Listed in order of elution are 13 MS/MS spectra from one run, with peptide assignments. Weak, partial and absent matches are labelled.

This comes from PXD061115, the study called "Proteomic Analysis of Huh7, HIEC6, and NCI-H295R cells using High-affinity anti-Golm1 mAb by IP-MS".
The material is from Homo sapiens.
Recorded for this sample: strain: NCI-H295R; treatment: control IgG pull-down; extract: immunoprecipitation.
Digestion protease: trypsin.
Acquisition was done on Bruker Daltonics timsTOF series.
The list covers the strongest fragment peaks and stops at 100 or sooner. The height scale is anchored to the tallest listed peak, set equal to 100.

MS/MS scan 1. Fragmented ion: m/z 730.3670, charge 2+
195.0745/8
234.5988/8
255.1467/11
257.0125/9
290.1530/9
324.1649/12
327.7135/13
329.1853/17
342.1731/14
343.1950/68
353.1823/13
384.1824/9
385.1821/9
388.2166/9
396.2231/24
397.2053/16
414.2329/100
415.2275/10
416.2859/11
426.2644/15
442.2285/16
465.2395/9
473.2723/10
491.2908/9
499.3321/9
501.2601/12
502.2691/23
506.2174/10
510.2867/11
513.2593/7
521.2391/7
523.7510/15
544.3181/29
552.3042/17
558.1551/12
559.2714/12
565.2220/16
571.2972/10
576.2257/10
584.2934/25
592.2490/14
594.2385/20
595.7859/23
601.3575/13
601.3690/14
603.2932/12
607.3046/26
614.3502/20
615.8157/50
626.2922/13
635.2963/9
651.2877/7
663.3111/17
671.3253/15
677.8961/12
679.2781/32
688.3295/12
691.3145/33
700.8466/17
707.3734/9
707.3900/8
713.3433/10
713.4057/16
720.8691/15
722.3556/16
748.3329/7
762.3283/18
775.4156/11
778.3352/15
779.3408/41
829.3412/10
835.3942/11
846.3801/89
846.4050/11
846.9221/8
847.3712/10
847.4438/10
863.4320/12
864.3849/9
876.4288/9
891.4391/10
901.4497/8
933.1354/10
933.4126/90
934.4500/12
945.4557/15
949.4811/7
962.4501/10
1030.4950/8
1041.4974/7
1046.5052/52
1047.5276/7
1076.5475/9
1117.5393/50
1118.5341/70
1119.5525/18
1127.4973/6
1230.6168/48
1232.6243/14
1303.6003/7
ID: TQIALSPNNHEVH, probability 99%
Termini: one end was not made by the enzyme
What each peak is: 255.1467 y2, 384.1824 y3, 521.2391 y4, 635.2963 y5, 846.3801 y7, 933.4126 y8, 1046.5052 y9, 523.7510 y9++, 1117.5393 y10, 559.2714 y10++, 1230.6168 y11, 615.8157 y11++, 343.1950 b3, 414.2329 b4, 614.3502 b6, 1076.5475 b10, 603.2932 b11++, 607.3046 y11-NH3++, 671.3253 y12-NH3++, 396.2231 b4-H2O, 397.2053 b4-NH3, 510.2867 b5-NH3, 592.2490 int(PNNHE), 691.3145 int(PNNHEV), 1118.5341 y10 isotope

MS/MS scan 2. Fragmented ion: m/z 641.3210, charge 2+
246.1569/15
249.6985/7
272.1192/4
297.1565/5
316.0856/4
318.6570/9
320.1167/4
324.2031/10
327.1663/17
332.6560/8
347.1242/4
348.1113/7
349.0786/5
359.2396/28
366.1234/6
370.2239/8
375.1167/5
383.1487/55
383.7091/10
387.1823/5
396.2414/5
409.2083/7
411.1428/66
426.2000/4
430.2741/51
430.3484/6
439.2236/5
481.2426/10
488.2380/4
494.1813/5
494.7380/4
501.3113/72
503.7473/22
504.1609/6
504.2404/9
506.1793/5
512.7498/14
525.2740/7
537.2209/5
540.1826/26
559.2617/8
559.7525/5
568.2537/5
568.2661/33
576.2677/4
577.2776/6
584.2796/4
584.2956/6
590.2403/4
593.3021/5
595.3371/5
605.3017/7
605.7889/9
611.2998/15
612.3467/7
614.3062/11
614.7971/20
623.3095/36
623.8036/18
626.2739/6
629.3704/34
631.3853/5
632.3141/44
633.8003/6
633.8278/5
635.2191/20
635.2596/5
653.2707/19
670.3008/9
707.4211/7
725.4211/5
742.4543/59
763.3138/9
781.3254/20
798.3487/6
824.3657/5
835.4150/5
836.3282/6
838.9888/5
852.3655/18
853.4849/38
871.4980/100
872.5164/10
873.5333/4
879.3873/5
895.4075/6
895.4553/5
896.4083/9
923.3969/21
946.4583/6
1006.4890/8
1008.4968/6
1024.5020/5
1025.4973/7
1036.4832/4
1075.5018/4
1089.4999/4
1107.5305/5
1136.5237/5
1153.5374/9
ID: no confident match

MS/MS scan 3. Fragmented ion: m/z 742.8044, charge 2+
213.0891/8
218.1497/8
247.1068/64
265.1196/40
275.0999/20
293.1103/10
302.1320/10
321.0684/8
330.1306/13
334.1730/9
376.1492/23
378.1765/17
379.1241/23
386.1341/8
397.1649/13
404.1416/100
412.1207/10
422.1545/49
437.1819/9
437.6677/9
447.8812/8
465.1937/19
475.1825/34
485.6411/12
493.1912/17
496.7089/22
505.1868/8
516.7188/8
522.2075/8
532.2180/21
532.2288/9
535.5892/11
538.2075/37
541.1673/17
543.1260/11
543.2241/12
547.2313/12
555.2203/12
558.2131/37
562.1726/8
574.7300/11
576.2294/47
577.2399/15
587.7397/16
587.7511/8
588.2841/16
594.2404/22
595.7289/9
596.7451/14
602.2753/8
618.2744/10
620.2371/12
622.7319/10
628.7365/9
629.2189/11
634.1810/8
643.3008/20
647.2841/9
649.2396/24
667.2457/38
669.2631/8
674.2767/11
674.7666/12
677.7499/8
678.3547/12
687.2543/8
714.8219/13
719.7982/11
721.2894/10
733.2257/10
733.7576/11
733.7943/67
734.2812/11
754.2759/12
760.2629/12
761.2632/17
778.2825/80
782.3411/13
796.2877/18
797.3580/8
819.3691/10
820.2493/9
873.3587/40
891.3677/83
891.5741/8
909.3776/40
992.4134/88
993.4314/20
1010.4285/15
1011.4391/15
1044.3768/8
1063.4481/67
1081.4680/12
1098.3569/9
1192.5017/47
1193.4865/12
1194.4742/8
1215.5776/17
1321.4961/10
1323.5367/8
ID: EYEATLE(-18.01)EC(+57.02)C(+57.02)AK, probability 70%; alternatively EYEAT(-18.01)LEEC(+57.02)C(+57.02)AK, probability 15%; alternatively something else, probability 15%
What each peak is for the leading candidate: 218.1497 y2, 378.1765 y3, 538.2075 y4, 667.2457 y5, 778.2825 y6, 891.3677 y7, 992.4134 y8, 496.7089 y8++, 1063.4481 y9, 532.2288 y9++, 1192.5017 y10, 596.7451 y10++, 293.1103 b2, 422.1545 b3, 493.1912 b4, 594.2404 b5, 649.2396 y5-H2O, 760.2629 y6-H2O, 761.2632 y6-NH3, 873.3587 y7-H2O, 437.1819 y7-H2O++, 437.6677 y7-NH3++, 587.7511 y10-H2O++, 275.0999 b2-H2O, 404.1416 b3-H2O, 475.1825 b4-H2O, 576.2294 b5-H2O, 265.1196 a2, 465.1937 a4, 733.7943 precursor-H2O++, 734.2812 precursor-NH3++, 302.1320 int(EAT), 321.0684 int(C(+57.02)C(+57.02))

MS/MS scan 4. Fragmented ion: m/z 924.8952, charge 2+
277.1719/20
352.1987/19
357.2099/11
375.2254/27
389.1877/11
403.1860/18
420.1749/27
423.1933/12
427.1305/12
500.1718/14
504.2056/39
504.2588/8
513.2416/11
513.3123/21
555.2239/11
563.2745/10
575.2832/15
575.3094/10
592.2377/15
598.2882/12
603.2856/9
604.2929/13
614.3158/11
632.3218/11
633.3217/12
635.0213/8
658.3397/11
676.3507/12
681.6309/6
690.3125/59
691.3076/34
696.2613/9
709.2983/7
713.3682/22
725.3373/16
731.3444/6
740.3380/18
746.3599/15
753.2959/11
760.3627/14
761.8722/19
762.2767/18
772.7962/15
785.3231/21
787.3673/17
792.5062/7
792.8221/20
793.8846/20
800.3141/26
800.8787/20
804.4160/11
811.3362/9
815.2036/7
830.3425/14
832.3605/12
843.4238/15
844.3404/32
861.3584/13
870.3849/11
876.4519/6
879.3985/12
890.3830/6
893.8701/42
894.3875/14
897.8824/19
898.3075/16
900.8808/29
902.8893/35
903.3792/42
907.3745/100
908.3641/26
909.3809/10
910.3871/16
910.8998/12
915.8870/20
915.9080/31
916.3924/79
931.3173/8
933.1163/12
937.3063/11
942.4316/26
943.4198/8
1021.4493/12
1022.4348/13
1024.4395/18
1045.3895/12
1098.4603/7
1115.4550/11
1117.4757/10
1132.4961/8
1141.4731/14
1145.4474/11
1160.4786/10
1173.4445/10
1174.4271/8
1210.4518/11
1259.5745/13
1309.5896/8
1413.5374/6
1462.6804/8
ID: KMEDSVGC(+57.02)LETAEEVK with an aluminium ion in place of three protons (+23.958 Da) (unlocalised), probability 90%
What each peak is: 375.2254 y3, 504.2588 y4, 575.3094 y5, 676.3507 y6, 942.4316 y8, 389.1877 b3, 504.2056 b4, 690.3125 b6, 907.3745 b8, 1173.4445 b10, 357.2099 y3-H2O, 658.3397 y6-H2O, 811.3362 y7-H2O, 1141.4731 y10-H2O, 1145.4474 a10, 915.8870 precursor-H2O++, 916.3924 precursor-NH3++

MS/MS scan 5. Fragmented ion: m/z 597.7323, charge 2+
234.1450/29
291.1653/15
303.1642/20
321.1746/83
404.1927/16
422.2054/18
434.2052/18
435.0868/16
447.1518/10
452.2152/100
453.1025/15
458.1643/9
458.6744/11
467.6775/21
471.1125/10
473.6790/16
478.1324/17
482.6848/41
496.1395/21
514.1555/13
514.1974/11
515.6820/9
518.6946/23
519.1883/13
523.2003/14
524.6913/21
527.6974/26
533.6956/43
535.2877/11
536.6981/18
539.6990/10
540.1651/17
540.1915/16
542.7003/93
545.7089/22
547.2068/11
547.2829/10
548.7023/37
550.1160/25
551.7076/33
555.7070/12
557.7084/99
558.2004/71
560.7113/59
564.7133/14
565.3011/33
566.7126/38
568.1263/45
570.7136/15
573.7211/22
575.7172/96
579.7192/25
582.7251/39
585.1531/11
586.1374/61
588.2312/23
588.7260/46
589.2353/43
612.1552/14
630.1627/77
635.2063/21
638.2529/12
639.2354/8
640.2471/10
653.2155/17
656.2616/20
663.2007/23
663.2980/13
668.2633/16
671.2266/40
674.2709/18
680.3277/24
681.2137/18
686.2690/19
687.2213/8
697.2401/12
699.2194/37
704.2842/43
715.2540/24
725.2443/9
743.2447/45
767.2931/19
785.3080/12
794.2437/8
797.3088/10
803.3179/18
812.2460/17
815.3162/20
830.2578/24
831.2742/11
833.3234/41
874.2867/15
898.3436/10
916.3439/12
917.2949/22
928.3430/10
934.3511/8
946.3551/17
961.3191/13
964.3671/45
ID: TEMEDLMSSK plus an aluminium ion in place of three protons (+23.958 Da), site not determined, probability 90%
What each peak is: 234.1450 y2, 321.1746 y3, 452.2152 y4, 565.3011 y5, 704.2842 y6, 833.3234 y7, 964.3671 y8, 482.6848 y8++, 547.2068 y9++, 630.1627 b5, 743.2447 b6, 874.2867 b7, 961.3191 b8, 303.1642 y3-H2O, 434.2052 y4-H2O, 547.2829 y5-H2O, 686.2690 y6-H2O, 815.3162 y7-H2O, 946.3551 y8-H2O, 473.6790 y8-H2O++, 612.1552 b5-H2O, 725.2443 b6-H2O, 715.2540 a6, 588.7260 precursor-H2O++

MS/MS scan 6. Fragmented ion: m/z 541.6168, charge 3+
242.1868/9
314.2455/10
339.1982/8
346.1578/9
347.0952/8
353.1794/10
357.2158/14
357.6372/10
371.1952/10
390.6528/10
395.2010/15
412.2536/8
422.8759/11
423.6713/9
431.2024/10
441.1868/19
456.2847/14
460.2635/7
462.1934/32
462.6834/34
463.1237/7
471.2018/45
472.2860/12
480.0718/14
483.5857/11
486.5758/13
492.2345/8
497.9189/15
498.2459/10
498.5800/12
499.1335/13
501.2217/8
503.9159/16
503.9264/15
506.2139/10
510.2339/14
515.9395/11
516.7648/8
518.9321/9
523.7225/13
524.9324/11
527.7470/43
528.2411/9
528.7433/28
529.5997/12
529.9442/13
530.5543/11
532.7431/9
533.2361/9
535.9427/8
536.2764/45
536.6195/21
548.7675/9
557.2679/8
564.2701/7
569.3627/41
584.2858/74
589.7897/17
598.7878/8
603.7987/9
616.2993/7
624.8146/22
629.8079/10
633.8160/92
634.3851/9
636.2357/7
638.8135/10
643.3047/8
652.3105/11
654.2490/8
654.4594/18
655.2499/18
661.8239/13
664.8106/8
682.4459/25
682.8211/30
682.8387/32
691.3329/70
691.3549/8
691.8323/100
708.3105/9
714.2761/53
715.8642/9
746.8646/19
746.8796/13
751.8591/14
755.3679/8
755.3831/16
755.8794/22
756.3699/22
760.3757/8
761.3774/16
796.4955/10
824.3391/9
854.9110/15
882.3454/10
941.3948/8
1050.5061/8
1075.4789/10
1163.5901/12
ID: LKDVLLQVDDERR and an aluminium ion in place of three protons (+23.958 Da), position not fixed by the fragments, probability 90%
What each peak is: 460.2635 y3, 714.2761 y5, 357.6372 y5++, 941.3948 y7, 471.2018 y7++, 527.7470 y8++, 584.2858 y9++, 633.8160 y10++, 691.3329 y11++, 755.3831 y12++, 503.9264 y12+++, 242.1868 b2, 357.2158 b3, 456.2847 b4, 569.3627 b5, 682.4459 b6, 1163.5901 b10, 557.2679 y4-H2O, 462.1934 y7-H2O++, 462.6834 y7-NH3++, 624.8146 y10-H2O++, 682.8211 y11-NH3++, 746.8646 y12-NH3++, 339.1982 b3-H2O, 715.8642 b12-H2O++, 535.9427 precursor-NH3+++, 691.8323 y11++ isotope, 755.8794 y12++ isotope

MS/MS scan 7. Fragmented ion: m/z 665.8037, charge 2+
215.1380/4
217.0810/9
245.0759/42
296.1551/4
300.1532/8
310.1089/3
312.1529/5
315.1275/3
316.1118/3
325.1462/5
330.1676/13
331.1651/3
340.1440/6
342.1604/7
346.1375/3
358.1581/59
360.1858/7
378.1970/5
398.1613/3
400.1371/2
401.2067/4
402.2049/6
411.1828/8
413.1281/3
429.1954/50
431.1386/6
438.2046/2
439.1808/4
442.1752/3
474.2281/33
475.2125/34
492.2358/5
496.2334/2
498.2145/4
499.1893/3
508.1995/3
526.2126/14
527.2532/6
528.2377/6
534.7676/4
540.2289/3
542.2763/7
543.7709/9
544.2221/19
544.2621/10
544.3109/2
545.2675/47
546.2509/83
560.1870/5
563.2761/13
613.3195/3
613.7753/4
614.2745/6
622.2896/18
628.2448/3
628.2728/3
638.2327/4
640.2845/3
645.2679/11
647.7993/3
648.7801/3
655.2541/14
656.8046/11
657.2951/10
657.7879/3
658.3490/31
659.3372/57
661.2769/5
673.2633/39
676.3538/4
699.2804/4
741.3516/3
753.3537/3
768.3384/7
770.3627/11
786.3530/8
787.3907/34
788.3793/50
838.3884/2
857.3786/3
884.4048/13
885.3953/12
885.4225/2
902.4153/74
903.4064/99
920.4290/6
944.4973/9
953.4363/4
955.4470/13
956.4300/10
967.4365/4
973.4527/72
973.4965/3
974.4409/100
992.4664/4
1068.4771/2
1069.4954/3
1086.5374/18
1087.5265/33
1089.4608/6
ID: not identified

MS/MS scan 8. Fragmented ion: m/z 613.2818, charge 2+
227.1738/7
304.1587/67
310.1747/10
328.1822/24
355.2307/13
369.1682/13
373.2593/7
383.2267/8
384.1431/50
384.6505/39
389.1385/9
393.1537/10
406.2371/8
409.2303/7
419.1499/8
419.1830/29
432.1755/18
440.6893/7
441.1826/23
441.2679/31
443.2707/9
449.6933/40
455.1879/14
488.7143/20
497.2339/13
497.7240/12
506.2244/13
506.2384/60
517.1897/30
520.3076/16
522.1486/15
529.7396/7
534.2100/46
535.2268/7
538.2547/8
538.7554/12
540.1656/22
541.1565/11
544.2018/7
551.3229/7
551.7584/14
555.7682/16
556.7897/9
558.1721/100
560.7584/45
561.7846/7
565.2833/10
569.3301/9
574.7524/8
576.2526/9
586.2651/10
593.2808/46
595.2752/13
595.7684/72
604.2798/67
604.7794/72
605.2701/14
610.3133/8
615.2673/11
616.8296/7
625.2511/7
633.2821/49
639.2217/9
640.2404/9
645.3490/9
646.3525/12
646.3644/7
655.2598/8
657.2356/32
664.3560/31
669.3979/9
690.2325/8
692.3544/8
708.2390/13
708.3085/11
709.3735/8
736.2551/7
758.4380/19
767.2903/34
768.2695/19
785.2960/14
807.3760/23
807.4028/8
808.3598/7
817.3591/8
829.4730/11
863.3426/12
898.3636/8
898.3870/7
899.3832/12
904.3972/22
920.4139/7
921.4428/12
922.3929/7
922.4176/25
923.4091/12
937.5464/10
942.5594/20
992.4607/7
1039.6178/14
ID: DVLLQVDDER with an aluminium ion in place of three protons (+23.958 Da) (unlocalised), probability 90%
What each peak is: 304.1587 y2, 419.1830 y3, 558.1721 y4, 657.2356 y5, 785.2960 y6, 393.1537 y6++, 898.3870 y7, 449.6933 y7++, 506.2384 y8++, 555.7682 y9++, 328.1822 b3, 441.2679 b4, 569.3301 b5, 807.3760 b7, 922.4176 b8, 540.1656 y4-H2O, 541.1565 y4-NH3, 639.2217 y5-H2O, 767.2903 y6-H2O, 768.2695 y6-NH3, 384.1431 y6-H2O++, 440.6893 y7-H2O++, 441.1826 y7-NH3++, 497.2339 y8-H2O++, 497.7240 y8-NH3++, 310.1747 b3-H2O, 551.3229 b5-H2O, 904.3972 b8-H2O, 604.2798 precursor-H2O++, 604.7794 precursor-NH3++, 227.1738 int(LL), 355.2307 int(LLQ)

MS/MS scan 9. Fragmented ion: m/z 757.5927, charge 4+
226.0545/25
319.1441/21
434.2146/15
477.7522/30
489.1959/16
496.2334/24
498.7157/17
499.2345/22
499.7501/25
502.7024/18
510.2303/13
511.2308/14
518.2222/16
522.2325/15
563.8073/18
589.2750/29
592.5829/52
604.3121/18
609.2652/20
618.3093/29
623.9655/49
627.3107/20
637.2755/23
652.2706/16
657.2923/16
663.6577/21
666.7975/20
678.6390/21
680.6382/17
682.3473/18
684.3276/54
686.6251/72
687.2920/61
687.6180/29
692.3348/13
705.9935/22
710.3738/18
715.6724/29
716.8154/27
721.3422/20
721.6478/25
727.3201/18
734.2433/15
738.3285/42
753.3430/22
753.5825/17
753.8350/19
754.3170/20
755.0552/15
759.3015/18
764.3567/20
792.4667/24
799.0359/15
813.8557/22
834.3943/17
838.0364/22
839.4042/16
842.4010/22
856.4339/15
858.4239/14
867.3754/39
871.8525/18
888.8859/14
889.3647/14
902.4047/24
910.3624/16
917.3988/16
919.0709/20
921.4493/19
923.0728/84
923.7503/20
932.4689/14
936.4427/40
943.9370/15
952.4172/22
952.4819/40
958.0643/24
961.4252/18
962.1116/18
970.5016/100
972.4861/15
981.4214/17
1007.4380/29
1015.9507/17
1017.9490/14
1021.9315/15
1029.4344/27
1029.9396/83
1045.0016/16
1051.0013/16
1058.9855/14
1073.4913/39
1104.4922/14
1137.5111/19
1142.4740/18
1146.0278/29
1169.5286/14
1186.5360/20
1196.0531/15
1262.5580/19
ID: FLSN(+0.98)GHVTIPGQQDKDM(+15.99)FQETMEAMR, probability 55%; alternatively something else, probability 45%
What each peak is: 637.2755 y5, 319.1441 y5++, 738.3285 y6, 867.3754 y7, 592.5829 y14+++, 952.4172 y15++, 1029.4344 y17++, 686.6251 y17+++, 923.0728 y24+++, 657.2923 b6, 970.5016 b9, 1196.0531 b21++, 839.4042 b8-H2O, 952.4819 b9-H2O, 618.3093 b12-NH3++, 682.3473 b13-NH3++, 753.3430 precursor-NH3++++

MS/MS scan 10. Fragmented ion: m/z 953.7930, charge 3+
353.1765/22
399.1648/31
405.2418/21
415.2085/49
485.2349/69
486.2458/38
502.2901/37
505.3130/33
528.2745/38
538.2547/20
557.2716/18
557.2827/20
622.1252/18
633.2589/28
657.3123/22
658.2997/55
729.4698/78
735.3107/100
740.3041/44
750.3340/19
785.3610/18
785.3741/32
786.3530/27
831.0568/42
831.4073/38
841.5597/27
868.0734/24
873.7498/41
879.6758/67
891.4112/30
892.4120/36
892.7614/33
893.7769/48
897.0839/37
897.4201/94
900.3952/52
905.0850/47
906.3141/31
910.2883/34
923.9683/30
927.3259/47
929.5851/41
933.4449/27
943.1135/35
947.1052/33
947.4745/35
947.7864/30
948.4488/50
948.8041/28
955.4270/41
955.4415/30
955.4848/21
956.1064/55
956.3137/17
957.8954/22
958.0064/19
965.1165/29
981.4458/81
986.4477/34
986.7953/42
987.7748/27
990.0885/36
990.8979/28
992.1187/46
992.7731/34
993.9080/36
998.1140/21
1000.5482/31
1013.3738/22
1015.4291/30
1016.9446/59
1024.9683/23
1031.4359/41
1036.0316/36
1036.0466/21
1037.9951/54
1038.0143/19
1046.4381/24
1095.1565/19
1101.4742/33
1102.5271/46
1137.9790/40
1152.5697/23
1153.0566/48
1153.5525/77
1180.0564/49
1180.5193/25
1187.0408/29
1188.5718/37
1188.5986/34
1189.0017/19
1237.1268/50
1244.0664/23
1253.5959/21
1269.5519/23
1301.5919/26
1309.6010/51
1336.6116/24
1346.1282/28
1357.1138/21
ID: AVADQATQN(+0.98)NSSHGSPDSYSLLLNQLK, probability 45%; alternatively AVADQATQNN(+0.98)SSHGSPDSYSLLLNQLK, probability 15%; alternatively something else, probability 40%
What each peak is for the leading candidate: 502.2901 y4, 841.5597 y7, 1038.0143 y19++, 1152.5697 y21++, 1309.6010 y24++, 897.0839 y25+++, 485.2349 b5, 657.3123 b7, 785.3741 b8, 900.3952 b9, 1101.4742 b11, 735.3107 b15++, 1357.1138 b26++, 1336.6116 y25-NH3++, 538.2547 b6-H2O, 957.8954 b19-NH3++, 947.7864 precursor-H2O+++, 897.4201 y25+++ isotope

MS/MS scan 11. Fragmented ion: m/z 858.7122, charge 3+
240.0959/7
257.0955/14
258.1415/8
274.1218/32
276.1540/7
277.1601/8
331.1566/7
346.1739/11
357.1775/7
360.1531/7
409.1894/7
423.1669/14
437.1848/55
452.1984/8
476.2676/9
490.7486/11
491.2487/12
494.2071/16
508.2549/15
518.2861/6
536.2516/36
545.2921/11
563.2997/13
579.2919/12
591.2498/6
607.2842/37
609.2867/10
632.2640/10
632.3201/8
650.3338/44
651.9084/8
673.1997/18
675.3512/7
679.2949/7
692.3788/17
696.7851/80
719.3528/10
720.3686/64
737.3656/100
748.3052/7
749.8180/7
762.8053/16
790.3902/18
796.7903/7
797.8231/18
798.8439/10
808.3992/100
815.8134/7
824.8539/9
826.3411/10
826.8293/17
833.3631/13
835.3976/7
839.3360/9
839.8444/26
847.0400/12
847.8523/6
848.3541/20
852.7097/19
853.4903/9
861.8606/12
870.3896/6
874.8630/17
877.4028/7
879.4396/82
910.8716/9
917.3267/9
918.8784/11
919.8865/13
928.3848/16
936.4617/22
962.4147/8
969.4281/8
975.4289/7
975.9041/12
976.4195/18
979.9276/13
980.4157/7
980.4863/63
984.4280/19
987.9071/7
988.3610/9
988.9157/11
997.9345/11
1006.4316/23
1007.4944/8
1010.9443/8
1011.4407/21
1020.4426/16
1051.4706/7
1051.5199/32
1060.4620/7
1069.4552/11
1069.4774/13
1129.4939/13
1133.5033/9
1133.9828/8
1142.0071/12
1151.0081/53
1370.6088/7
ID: LC(+57.02)YVALDFEQEMATAASSSSLEK with an aluminium ion in place of three protons (+23.958 Da); the site is not settled, probability 90%
What each peak is: 276.1540 y2, 476.2676 y4, 563.2997 y5, 650.3338 y6, 737.3656 y7, 808.3992 y8, 879.4396 y9, 980.4863 y10, 490.7486 y10++, 1051.5199 y11, 984.4280 y18++, 1069.4774 y20++, 1151.0081 y21++, 274.1218 b2, 437.1848 b3, 536.2516 b4, 607.2842 b5, 720.3686 b6, 835.3976 b7, 258.1415 y2-H2O, 545.2921 y5-H2O, 632.3201 y6-H2O, 719.3528 y7-H2O, 790.3902 y8-H2O, 861.8606 y16-NH3++, 918.8784 y17-H2O++, 975.4289 y18-H2O++, 975.9041 y18-NH3++, 1010.9443 y19-H2O++, 1011.4407 y19-NH3++, 1060.4620 y20-H2O++, 1142.0071 y21-H2O++, 409.1894 a3, 508.2549 a4, 579.2919 a5, 692.3788 a6, 852.7097 precursor-H2O+++, 423.1669 int(C(+57.02)YV), 494.2071 int(C(+57.02)YVA), 491.2487 y10++ isotope

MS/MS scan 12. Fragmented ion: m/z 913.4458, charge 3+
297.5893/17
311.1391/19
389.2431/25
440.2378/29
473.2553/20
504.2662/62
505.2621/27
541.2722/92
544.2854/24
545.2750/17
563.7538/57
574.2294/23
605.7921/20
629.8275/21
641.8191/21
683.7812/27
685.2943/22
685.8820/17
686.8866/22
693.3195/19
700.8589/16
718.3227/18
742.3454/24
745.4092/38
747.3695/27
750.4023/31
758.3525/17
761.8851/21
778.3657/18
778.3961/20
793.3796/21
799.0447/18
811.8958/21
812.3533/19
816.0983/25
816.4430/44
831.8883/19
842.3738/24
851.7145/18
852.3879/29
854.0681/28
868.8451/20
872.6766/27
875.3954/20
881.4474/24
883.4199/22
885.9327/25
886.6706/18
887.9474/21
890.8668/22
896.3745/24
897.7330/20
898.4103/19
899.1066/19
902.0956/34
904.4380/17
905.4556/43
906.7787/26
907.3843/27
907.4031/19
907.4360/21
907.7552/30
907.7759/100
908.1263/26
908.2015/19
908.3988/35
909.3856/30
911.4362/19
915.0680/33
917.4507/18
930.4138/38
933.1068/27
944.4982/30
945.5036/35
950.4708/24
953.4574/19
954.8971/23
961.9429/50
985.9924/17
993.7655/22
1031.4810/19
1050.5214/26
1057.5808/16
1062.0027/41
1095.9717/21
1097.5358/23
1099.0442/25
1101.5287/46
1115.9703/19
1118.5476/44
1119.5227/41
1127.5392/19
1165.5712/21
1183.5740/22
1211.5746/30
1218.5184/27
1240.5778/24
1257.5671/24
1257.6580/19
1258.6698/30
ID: KLDGETTDLQDQIAELQAQIDELK + an aluminium ion in place of three protons (+23.958 Da) (site open), probability 40%; alternatively something else, probability 60%
What each peak is: 389.2431 y3, 504.2662 y4, 745.4092 y6, 816.4430 y7, 944.4982 y8, 1057.5808 y9, 605.7921 y10++, 761.8851 y13++, 883.4199 y15++, 1101.5287 b10, 961.9429 b17++, 1240.5778 y22-NH3++, 842.3738 b8-H2O, 907.4360 precursor-H2O+++, 907.7759 precursor-NH3+++, 945.5036 y8 isotope

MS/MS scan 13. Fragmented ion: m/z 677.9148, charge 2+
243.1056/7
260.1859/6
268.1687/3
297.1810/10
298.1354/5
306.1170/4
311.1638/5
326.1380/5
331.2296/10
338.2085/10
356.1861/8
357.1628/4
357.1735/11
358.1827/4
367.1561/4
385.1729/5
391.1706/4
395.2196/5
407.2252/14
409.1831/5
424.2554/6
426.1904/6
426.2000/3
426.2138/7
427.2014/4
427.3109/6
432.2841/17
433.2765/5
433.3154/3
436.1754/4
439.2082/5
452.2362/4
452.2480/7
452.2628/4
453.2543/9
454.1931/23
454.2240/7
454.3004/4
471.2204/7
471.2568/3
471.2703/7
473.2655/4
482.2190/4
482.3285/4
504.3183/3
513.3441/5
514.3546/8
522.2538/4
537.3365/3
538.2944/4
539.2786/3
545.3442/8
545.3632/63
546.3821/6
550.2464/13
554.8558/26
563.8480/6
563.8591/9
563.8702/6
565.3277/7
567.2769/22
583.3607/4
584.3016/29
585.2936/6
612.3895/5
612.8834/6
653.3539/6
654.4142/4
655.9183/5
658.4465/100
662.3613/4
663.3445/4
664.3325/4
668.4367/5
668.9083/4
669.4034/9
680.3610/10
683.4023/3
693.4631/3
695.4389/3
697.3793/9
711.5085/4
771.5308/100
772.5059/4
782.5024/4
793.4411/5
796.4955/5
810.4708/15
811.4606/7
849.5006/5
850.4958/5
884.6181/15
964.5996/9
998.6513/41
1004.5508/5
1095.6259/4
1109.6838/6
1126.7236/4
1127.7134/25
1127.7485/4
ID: N(+0.98)LQNLLILTAIK, probability 75%; alternatively NLQ(+0.98)NLLILTAIK, probability 20%
What each peak is for the leading candidate: 331.2296 y3, 432.2841 y4, 545.3632 y5, 658.4465 y6, 771.5308 y7, 884.6181 y8, 998.6513 y9, 1126.7236 y10, 563.8591 y10++, 357.1735 b3, 471.2204 b4, 584.3016 b5, 697.3793 b6, 810.4708 b7, 1095.6259 b10, 1109.6838 y10-NH3, 554.8558 y10-H2O++, 454.1931 b4-NH3, 567.2769 b5-NH3, 680.3610 b6-NH3, 793.4411 b7-NH3, 668.9083 precursor-H2O++, 669.4034 precursor-NH3++, 243.1056 int(QN), 454.3004 int(NLLI)